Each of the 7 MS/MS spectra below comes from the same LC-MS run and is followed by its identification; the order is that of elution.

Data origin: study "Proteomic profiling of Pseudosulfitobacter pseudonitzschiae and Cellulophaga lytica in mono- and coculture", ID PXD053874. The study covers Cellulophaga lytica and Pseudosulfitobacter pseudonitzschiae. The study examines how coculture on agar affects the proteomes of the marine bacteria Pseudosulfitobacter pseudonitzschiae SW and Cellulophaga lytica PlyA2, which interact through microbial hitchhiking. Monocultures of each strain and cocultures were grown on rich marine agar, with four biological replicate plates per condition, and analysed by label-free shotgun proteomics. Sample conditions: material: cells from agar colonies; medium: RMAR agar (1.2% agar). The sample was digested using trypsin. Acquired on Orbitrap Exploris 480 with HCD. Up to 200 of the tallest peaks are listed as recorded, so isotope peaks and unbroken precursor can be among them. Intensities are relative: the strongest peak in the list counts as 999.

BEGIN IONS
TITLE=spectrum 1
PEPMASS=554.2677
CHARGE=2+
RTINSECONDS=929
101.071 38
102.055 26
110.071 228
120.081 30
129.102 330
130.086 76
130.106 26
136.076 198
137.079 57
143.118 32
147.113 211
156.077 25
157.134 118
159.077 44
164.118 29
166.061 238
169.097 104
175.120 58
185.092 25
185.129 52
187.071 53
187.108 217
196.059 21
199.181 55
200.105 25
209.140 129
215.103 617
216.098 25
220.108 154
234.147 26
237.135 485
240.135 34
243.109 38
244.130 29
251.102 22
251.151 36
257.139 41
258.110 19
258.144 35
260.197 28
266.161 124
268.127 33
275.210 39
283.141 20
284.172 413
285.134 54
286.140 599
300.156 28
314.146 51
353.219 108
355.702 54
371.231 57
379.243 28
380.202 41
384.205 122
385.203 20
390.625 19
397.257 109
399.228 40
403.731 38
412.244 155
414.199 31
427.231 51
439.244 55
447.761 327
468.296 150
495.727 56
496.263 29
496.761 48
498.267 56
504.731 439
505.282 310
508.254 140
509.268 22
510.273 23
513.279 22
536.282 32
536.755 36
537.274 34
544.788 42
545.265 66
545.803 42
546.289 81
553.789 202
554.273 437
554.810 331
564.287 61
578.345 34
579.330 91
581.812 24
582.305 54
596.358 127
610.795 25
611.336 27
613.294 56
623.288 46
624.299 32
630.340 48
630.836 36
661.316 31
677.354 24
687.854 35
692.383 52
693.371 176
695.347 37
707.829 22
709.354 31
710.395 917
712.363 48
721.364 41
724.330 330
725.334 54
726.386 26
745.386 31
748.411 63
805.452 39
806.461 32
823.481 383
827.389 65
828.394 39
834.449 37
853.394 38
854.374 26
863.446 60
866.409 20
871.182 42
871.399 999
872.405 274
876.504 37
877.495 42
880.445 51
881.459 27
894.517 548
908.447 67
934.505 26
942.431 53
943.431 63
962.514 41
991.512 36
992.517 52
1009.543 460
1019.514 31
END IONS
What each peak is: y1 +R at 175.12 | y4 +TTM at 508.25 | y5 +D at 623.29 | y6 +T at 724.33 | y7 +F at 871.40 | y8²⁺ +H at 504.73 | b2 +VH at 237.14 | b3 +F at 384.21 | y7-H2O at 853.39 | y7-NH3 at 854.37 | y8-H2O²⁺ at 495.73 | a2 at 209.14 | prec-H2O²⁺ at 545.27 | imm(H) at 110.07 | imm(F) at 120.08 | y6 isotope at 725.33 | y7 isotope at 872.41
Rank 1: VHFTDTTMR (confidence 0.99)
PTMs: none | Theoretical neutral mass: 1106.5179 Da | Share of listed intensity explained: 23% | Measured neutral mass: 1106.521 Da | Stretches of unproven order: T6-M8
Probable co-eluting peptide: VDALNQAIHK (2+), giving y1 at 147.11 | b2 at 215.10 | y2 at 284.17 | b3 at 286.14 | y3 at 397.26 | y4 at 468.30 | y6 at 710.40 | b7 at 712.36 | y7 at 823.48 | y8 at 894.52 | y9 at 1009.54

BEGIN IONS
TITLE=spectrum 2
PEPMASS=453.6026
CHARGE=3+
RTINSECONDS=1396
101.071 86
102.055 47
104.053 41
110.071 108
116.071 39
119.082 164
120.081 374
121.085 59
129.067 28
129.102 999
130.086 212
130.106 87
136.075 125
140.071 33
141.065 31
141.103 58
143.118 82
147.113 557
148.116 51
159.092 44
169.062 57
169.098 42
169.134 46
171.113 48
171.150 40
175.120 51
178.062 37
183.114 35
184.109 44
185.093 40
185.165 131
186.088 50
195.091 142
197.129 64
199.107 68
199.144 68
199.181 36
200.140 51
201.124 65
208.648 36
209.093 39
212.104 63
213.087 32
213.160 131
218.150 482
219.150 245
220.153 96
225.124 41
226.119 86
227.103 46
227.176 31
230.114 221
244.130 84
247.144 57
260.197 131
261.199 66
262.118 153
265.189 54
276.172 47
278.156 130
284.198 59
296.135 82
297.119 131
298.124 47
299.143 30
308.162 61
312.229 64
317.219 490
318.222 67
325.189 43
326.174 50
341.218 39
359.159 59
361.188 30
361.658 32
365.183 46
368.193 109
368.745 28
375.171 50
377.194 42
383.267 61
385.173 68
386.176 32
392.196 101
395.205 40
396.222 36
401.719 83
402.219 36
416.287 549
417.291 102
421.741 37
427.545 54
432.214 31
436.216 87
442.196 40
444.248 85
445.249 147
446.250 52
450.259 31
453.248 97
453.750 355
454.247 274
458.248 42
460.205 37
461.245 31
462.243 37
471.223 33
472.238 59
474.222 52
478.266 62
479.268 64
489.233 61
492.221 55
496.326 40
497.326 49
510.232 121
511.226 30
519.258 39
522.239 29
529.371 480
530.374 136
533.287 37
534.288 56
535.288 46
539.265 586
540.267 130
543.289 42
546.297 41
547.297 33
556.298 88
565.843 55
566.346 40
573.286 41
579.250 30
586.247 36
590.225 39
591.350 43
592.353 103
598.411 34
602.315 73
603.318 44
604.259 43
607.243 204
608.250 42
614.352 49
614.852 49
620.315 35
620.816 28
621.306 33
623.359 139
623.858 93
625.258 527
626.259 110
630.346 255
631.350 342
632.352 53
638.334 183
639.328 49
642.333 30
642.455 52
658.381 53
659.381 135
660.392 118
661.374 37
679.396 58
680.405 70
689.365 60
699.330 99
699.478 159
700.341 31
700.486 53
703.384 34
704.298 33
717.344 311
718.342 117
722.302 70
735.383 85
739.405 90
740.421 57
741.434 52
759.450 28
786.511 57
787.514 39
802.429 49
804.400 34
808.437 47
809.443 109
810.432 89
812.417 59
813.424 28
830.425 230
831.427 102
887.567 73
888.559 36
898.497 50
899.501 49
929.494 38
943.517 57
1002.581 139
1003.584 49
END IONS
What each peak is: y1 +K at 147.11 | y2 +A at 218.15 | y3 +V at 317.22 | y4 +V at 416.29 | y4²⁺ at 208.65 | y5 +L at 529.37 | y5²⁺ at 265.19 | y6 +L at 642.46 | y7 +G at 699.48 | y8 +S at 786.51 | y10 +DT at 1002.58 | y11²⁺ +K at 565.84 | y12²⁺ +D at 623.36 | b4 at 472.24 | b5 +T at 573.29 | b7 +SG at 717.34 | b8 +L at 830.43 | b9 +L at 943.52 | y1-H2O at 129.10 | y1-NH3 at 130.09 | y2-H2O at 200.14 | y12-H2O²⁺ at 614.35 | b7-H2O at 699.33 | b8-H2O at 812.42 | a2 at 201.12 | a4 at 444.25 | a8 at 802.43 | int. GLL at 284.20 | int. LVV at 312.23 | int. DKD at 359.16 | int. GLLV at 383.27 | int. DKDT at 460.21 | y1-H2O isotope at 130.11 | y1 isotope at 148.12 | y3 isotope at 318.22 | y4 isotope at 417.29 | y5 isotope at 530.37 | y11²⁺ isotope at 566.35 | y12-H2O²⁺ isotope at 614.85 | y12²⁺ isotope at 623.86 | y7 isotope at 700.49 | b7 isotope at 718.34 | y8 isotope at 787.51 | b8-H2O isotope at 813.42 | b8 isotope at 831.43 | y10 isotope at 1003.58
Rank 1: IDKDTSGLLVVAK (confidence 0.99)
PTMs: none | Theoretical neutral mass: 1357.7817 Da | Share of listed intensity explained: 36% | Measured neutral mass: 1357.786 Da | Stretches of unproven order: none
Probable co-eluting peptide: GHTVDDPVFNMK (3+), giving y2 at 278.16 | b3 at 296.14 | y3 at 392.20 | b4 at 395.21 | b5 at 510.23 | y4 at 539.27 | b6 at 625.26 | y5 at 638.33 | y6 at 735.38

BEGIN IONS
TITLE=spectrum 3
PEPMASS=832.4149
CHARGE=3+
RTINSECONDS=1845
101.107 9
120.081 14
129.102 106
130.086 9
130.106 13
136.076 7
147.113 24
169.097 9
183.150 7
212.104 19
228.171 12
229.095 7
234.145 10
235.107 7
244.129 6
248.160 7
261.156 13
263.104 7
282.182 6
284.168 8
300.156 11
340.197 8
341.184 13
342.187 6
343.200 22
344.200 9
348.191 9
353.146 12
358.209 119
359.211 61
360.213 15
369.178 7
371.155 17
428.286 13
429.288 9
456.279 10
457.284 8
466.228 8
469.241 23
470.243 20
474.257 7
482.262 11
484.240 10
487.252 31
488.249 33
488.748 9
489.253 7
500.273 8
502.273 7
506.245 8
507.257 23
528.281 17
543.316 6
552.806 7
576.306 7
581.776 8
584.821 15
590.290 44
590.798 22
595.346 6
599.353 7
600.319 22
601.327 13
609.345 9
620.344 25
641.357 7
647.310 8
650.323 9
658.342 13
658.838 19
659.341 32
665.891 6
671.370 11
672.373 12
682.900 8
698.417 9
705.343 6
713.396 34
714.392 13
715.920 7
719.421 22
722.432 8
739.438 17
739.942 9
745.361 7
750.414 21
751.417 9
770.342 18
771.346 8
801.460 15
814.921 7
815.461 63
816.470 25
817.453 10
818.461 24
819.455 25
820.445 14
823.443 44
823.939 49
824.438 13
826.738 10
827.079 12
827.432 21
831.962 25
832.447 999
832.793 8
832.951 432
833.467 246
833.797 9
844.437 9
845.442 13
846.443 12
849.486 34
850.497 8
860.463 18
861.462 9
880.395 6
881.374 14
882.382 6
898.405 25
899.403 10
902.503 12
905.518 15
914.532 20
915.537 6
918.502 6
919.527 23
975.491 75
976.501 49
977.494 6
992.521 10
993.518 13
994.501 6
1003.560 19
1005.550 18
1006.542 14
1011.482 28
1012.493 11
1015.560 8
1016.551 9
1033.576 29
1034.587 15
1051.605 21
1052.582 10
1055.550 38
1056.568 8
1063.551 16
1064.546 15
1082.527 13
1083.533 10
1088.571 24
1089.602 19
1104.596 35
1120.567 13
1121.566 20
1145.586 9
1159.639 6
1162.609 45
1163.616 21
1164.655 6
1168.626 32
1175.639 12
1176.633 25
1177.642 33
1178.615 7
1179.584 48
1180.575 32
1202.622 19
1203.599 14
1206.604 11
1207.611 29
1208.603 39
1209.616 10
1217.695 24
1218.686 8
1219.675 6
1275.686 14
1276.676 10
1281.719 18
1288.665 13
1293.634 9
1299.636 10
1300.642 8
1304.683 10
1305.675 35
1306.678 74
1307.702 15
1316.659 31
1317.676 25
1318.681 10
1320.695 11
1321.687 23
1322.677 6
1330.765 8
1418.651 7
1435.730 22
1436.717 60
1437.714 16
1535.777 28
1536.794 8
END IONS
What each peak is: y1 +K at 147.11 | y2 +H at 284.17 | y6 at 770.34 | y7 +Q at 898.41 | y8 +L at 1011.48 | y8²⁺ at 506.25 | y9 +A at 1082.53 | y10 +P at 1179.58 | y10²⁺ at 590.29 | y11 +N at 1293.63 | y11²⁺ at 647.31 | b5 at 600.32 | b6 +I at 713.40 | b7 +F at 860.46 | b8 +D at 975.49 | b8²⁺ at 488.25 | b9 +I at 1088.57 | b10 +N at 1202.62 | b11 +N at 1316.66 | b11²⁺ at 658.84 | y1-H2O at 129.10 | y1-NH3 at 130.09 | y7-H2O at 880.40 | y7-NH3 at 881.37 | y10-NH3²⁺ at 581.78 | b6-H2O²⁺ at 348.19 | b11-NH3 at 1299.64 | b11-NH3²⁺ at 650.32 | a11 at 1288.67 | prec-NH3³⁺ at 826.74 | int. PAL at 282.18 | imm(K) at 101.11 | imm(F) at 120.08 | y1-H2O isotope at 130.11 | b8²⁺ isotope at 488.75 | b8²⁺ 2nd isotope at 489.25 | b5 isotope at 601.33 | y6 isotope at 771.35 | prec-NH3³⁺ isotope at 827.08 | b7 isotope at 861.46 | y7-NH3 isotope at 882.38 | y7 isotope at 899.40 | b8 isotope at 976.50 | y8 isotope at 1012.49 | y9 isotope at 1083.53 | b11-NH3 isotope at 1300.64
Rank 1: NRISEIFDINNPALQNNEEHK (confidence 0.99)
PTMs: none | Theoretical neutral mass: 2494.2201 Da | Share of listed intensity explained: 18% | Measured neutral mass: 2494.223 Da | Stretches of unproven order: N1-E5, N16-E19
Probable co-eluting peptide: KVDLSDSVFAIEPNK (2+), giving b2 at 228.17 | y2 at 261.16 | b3 at 343.20 | y3 at 358.21 | b4 at 456.28 | y4 at 487.25 | b5 at 543.32 | b6 at 658.34 | y6 at 671.37 | b11 at 1175.64 | y11 at 1206.60 | b12 at 1304.68

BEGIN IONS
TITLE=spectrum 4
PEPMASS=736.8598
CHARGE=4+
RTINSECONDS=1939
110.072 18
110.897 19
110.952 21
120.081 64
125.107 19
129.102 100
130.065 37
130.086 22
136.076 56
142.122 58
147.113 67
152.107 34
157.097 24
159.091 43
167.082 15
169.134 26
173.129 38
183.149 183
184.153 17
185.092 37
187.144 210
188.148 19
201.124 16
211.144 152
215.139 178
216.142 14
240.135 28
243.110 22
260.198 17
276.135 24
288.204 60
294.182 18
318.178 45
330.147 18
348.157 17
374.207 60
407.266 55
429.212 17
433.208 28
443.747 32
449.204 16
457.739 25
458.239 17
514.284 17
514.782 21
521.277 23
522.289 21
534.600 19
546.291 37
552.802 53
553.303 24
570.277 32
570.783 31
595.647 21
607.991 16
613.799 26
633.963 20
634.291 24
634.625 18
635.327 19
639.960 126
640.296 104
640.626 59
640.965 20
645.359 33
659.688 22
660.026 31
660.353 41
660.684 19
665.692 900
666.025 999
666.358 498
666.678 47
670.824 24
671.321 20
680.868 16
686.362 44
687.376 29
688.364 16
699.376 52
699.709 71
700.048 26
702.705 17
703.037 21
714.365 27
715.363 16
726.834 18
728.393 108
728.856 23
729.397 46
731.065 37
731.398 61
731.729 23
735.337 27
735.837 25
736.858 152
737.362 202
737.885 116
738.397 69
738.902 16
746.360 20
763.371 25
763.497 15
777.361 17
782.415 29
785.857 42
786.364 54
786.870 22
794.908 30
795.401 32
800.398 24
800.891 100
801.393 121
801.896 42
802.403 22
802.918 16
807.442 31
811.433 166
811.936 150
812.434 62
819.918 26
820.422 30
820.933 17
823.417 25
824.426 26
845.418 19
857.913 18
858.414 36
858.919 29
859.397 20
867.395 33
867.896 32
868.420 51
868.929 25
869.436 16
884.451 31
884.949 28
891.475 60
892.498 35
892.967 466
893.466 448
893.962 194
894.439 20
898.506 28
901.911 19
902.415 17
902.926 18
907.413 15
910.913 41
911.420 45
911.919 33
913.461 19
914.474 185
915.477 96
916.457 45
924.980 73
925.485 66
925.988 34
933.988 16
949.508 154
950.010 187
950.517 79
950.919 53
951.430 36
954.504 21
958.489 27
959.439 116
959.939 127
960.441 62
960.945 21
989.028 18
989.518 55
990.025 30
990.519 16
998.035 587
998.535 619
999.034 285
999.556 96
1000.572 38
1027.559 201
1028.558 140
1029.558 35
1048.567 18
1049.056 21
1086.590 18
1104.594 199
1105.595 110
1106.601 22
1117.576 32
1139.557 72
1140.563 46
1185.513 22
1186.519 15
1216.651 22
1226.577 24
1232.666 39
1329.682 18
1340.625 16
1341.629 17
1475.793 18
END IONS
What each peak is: y1 +K at 147.11 | y3 +NG at 318.18 | y4 +D at 433.21 | y5 +L at 546.29 | y6 +V at 645.36 | y7 +H at 782.42 | y8 +M at 913.46 | y10 +PE at 1139.56 | y10²⁺ at 570.28 | y11 +S at 1226.58 | y11²⁺ at 613.80 | y12 +N at 1340.63 | y12²⁺ at 670.82 | y14²⁺ +TE at 785.86 | y15²⁺ +Y at 867.40 | y16²⁺ +S at 910.91 | y17²⁺ +P at 959.44 | y17³⁺ at 639.96 | b2 +TV at 201.12 | b6 at 728.39 | b7 +W at 914.47 | b7²⁺ at 457.74 | b8 +L at 1027.56 | b8²⁺ at 514.28 | b13²⁺ at 802.92 | b20³⁺ at 800.40 | y1-H2O at 129.10 | y1-NH3 at 130.09 | y13-NH3²⁺ at 726.83 | y14-NH3²⁺ at 777.36 | y16-H2O²⁺ at 901.91 | y17-NH3²⁺ at 950.92 | b15-H2O²⁺ at 894.44 | a2 at 173.13 | prec⁴⁺ at 736.86 | int. PSY-H2O at 330.15 | int. PSY at 348.16 | int. EWL at 429.21 | int. PSYT at 449.20 | imm(H) at 110.07 | imm(Y) at 136.08 | imm(W) at 159.09 | b7²⁺ isotope at 458.24 | b8²⁺ isotope at 514.78 | y10²⁺ isotope at 570.78 | y17³⁺ isotope at 640.30 | y17³⁺ 2nd isotope at 640.63 | y17³⁺ 3rd isotope at 640.97 | y12²⁺ isotope at 671.32 | b6 isotope at 729.40 | y14²⁺ isotope at 786.36 | y14²⁺ 2nd isotope at 786.87 | y15²⁺ isotope at 867.90 | y16-H2O²⁺ isotope at 902.42 | y16²⁺ isotope at 911.42 | y16²⁺ 2nd isotope at 911.92 | b7 isotope at 915.48 | y17²⁺ isotope at 959.94 | y17²⁺ 2nd isotope at 960.44 | y17²⁺ 3rd isotope at 960.95 | b8 isotope at 1028.56 | b8 2nd isotope at 1029.56 | y10 isotope at 1140.56 | y12 isotope at 1341.63
Rank 1: TVIREEWLPSYTENSPEMHVLDNGK (confidence 0.98)
PTMs: none | Theoretical neutral mass: 2943.4073 Da | Share of listed intensity explained: 22% | Measured neutral mass: 2943.410 Da | Stretches of unproven order: T1-V2, I3-E6, T12-E13, P16-E17, N23-G24

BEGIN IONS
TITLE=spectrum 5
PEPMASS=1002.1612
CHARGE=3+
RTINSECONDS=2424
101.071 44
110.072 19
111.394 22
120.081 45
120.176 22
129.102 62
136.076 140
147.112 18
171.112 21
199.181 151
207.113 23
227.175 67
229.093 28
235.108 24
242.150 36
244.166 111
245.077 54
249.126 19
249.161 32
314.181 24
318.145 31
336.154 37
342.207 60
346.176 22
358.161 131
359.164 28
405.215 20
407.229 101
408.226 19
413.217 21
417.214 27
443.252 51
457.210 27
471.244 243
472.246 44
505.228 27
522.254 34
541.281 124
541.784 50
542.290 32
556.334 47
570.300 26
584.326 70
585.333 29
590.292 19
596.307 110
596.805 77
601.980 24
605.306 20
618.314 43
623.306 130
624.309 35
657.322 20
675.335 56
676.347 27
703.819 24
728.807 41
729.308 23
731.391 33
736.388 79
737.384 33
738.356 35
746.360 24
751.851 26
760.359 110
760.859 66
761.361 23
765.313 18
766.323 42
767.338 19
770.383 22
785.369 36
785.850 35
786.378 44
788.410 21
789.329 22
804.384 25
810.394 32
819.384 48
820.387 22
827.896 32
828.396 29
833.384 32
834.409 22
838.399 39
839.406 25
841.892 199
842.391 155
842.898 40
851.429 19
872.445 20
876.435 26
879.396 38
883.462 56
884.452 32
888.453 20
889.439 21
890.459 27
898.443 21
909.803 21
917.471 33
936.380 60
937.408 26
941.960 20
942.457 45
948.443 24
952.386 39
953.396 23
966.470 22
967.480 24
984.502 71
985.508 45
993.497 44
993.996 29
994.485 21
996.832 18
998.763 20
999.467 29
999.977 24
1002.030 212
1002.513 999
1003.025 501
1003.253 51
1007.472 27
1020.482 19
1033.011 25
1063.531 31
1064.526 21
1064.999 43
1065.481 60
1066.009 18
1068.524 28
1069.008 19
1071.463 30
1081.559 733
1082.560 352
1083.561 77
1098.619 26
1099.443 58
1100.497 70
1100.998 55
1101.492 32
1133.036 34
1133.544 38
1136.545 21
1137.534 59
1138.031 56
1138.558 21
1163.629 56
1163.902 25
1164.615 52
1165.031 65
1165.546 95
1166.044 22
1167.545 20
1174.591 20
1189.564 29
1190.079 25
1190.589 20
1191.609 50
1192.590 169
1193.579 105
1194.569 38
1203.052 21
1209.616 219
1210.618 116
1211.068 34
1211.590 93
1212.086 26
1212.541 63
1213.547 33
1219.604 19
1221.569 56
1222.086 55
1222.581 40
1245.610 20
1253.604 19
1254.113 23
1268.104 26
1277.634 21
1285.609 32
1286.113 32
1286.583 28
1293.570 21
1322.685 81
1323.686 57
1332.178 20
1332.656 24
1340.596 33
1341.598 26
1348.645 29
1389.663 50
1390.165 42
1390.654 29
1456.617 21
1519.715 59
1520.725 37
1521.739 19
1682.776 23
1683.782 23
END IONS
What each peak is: y1 +K at 147.11 | y2 +P at 244.17 | y3 +Y at 407.23 | y4 +D at 522.25 | y5 +T at 623.31 | y6 +I at 736.39 | y7 +F at 883.46 | y8 +T at 984.50 | y9 +P at 1081.56 | y9²⁺ at 541.28 | y10 +Q at 1209.62 | y10²⁺ at 605.31 | y11 +I at 1322.69 | y19²⁺ at 1137.53 | y20²⁺ +F at 1211.07 | y23²⁺ +DEI at 1389.66 | b2 +LI at 227.18 | b3 +D at 342.21 | b4 +E at 471.24 | b5 +I at 584.33 | b6 +F at 731.39 | b7 +G at 788.41 | b8 +E at 917.47 | b10 +KC[+71.0371] at 1219.60 | b11 +E at 1348.65 | b13 +GN at 1519.72 | b13²⁺ at 760.36 | b14 +Y at 1682.78 | b14²⁺ at 841.89 | b15²⁺ +I at 898.44 | y1-H2O at 129.10 | y4-NH3 at 505.23 | y8-NH3 at 967.48 | y9-H2O at 1063.53 | y10-NH3 at 1192.59 | y10-H2O²⁺ at 596.31 | b13-NH3²⁺ at 751.85 | b14-NH3²⁺ at 833.38 | b15-H2O²⁺ at 889.44 | a2 at 199.18 | a4 at 443.25 | a5 at 556.33 | a10 at 1191.61 | int. IQ at 242.15 | int. DE at 245.08 | int. PTF at 346.18 | int. IDE at 358.16 | int. YIQ at 405.22 | int. PTFITD at 675.34 | imm(Q) at 101.07 | imm(F) at 120.08 | imm(Y) at 136.08 | int. IDE isotope at 359.16 | b4 isotope at 472.25 | y9²⁺ isotope at 541.78 | y9²⁺ 2nd isotope at 542.29 | b5 isotope at 585.33 | y10-H2O²⁺ isotope at 596.81 | y5 isotope at 624.31 | b13²⁺ isotope at 760.86 | b13²⁺ 2nd isotope at 761.36 | b14²⁺ isotope at 842.39 | b14²⁺ 2nd isotope at 842.90 | y8 isotope at 985.51 | y9-H2O isotope at 1064.53 | y9 isotope at 1082.56 | y9 2nd isotope at 1083.56 | y19²⁺ isotope at 1138.03 | y10 isotope at 1210.62 | y11 isotope at 1323.69 | y23²⁺ isotope at 1390.17 | b13 isotope at 1520.73 | b13 2nd isotope at 1521.74 | b14 isotope at 1683.78
Rank 1: LIDEIFGEKC[+71.0371]EGNYIQPTFITDYPK (confidence 0.90)
Measured neutral mass: 3003.462 Da

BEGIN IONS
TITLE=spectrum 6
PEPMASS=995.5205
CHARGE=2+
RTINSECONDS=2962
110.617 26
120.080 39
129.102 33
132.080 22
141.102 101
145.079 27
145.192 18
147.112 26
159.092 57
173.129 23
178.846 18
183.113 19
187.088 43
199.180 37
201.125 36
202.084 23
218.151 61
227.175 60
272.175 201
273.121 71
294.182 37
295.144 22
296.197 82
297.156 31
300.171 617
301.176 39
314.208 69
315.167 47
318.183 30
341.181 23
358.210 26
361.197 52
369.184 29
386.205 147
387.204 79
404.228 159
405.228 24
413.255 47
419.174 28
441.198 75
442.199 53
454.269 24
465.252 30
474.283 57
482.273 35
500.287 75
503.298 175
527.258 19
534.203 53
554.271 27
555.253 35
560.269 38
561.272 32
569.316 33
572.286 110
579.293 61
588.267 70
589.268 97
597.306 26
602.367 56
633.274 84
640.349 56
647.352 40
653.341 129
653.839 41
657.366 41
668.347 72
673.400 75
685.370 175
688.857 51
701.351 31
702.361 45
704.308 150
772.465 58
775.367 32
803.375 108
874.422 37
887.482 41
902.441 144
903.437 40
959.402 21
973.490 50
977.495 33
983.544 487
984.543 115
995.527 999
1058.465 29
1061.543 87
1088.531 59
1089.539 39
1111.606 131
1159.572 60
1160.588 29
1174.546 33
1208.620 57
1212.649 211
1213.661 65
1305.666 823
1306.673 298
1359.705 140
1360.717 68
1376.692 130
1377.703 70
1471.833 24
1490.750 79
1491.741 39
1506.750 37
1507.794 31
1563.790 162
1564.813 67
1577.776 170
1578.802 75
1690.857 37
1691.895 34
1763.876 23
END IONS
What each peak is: y1 +K at 147.11 | y2 +A at 218.15 | y3 +W at 404.23 | y4 +V at 503.30 | y5 +V at 602.37 | y6 +A at 673.40 | y7 +V at 772.47 | y9 +C[+71.0371]D at 1061.54 | y10 +F at 1208.62 | y11 +P at 1305.67 | y11²⁺ at 653.34 | y12 +A at 1376.69 | y12²⁺ at 688.86 | y13 +N at 1490.75 | y14 +S at 1577.78 | y15 +I at 1690.86 | b2 +LW at 300.17 | b3 +I at 413.26 | b4 +S at 500.29 | b6 +NA at 685.37 | y1-H2O at 129.10 | y2-NH3 at 201.13 | b4-H2O at 482.27 | b5-NH3 at 597.31 | b6-NH3 at 668.35 | a2 at 272.18 | int. SN at 202.08 | int. SNA at 273.12 | int. ISN-H2O at 297.16 | int. ISN at 315.17 | int. ISNA at 386.21 | int. WIS at 387.20 | int. PFC[+71.0371] at 419.17 | int. PFC[+71.0371]D at 534.20 | int. PFC[+71.0371]DV at 633.27 | int. PFC[+71.0371]DVA at 704.31 | imm(F) at 120.08 | imm(W) at 159.09 | b2 isotope at 301.18 | y3 isotope at 405.23 | y11²⁺ isotope at 653.84 | y11 isotope at 1306.67 | y12 isotope at 1377.70 | y13 isotope at 1491.74
Rank 1: LWISNAPFC[+71.0371]DVAVVWAK (confidence 0.90)
Measured neutral mass: 1989.026 Da
Probable co-eluting peptide: LLSIGFFTQPNQAVIWR (2+), giving b2 at 227.18 | b3 at 314.21 | y2 at 361.20 | y3 at 474.28 | y8 at 983.54 | y9 at 1111.61 | y10 at 1212.65

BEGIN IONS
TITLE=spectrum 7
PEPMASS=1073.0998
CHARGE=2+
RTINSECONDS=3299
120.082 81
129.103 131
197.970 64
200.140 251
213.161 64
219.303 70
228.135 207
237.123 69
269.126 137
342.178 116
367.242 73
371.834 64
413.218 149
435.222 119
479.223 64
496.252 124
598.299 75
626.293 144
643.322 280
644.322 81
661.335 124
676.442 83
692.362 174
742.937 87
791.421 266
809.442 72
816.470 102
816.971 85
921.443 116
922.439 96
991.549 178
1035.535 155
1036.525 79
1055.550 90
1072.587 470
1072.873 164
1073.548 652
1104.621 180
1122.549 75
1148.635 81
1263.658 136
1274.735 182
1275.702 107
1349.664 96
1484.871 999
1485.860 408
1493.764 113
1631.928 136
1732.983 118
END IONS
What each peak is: y5 at 435.22 | y8 +TGV at 692.36 | y9 +V at 791.42 | y11 +TV at 991.55 | y12 +L at 1104.62 | y14 +GI at 1274.74 | y16 +PL at 1484.87 | y16²⁺ at 742.94 | y17 +F at 1631.93 | y17²⁺ at 816.47 | y18 +T at 1732.98 | b2 +NI at 228.14 | b3 +N at 342.18 | b4 +A at 413.22 | b6 +TF at 661.34 | y1-H2O at 129.10 | b5-H2O at 496.25 | b6-H2O at 643.32 | a2 at 200.14 | imm(F) at 120.08 | b6-H2O isotope at 644.32 | y17²⁺ isotope at 816.97
Rank 1: NINATFPLGILTVVTGVSGSGK (confidence 0.99)
PTMs: none | Theoretical neutral mass: 2144.1841 Da | Share of listed intensity explained: 52% | Measured neutral mass: 2144.185 Da | Stretches of unproven order: N1-I2, P7-L8, G9-I10, T12-V13, T15-V17, S18-K22